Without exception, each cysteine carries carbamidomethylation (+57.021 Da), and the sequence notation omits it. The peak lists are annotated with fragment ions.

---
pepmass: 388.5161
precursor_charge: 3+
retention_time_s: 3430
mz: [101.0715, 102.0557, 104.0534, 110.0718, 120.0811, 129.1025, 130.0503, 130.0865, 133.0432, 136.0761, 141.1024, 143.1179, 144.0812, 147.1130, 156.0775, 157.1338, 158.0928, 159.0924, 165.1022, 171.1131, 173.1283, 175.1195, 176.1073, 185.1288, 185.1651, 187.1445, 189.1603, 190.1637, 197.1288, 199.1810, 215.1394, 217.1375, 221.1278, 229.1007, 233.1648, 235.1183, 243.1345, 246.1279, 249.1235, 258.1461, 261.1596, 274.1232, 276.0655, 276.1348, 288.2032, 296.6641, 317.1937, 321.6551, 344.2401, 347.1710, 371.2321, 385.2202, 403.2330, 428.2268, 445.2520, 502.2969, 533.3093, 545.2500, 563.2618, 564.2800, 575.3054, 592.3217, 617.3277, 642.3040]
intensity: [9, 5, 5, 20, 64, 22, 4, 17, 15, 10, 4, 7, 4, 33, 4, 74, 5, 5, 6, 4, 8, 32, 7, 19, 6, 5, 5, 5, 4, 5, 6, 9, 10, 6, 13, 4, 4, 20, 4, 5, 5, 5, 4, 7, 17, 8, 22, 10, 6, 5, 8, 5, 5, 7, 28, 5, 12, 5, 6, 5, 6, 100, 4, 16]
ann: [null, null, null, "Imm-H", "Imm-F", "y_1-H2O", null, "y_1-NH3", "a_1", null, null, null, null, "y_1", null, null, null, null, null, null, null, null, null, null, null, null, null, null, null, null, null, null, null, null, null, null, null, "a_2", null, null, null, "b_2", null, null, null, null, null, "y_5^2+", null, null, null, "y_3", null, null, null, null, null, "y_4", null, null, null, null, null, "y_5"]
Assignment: CLFTPCHTK
Confidence: 99%
Formula: C50H78N14O14S2
Error: +0.1 ppm
Matched intensity: 29%
Backbone bonds with an ion: 5 of 8
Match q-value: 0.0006
From protein: Hydroxyacylglutathione hydrolase-like protein (HAGHL, Q5ZLY2)
Position in protein: 104-112
Species: Gallus gallus
Order not shown by the fragments: C1-L2, F3-T4, H7-T8

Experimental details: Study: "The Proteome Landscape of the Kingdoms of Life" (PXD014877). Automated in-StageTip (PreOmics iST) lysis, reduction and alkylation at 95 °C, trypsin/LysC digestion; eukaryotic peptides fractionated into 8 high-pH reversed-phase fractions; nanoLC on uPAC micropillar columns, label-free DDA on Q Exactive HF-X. The sample: organism: Gallus gallus; fraction: high-pH fraction 7. Cleaved with trypsin. Fragmentation method: HCD.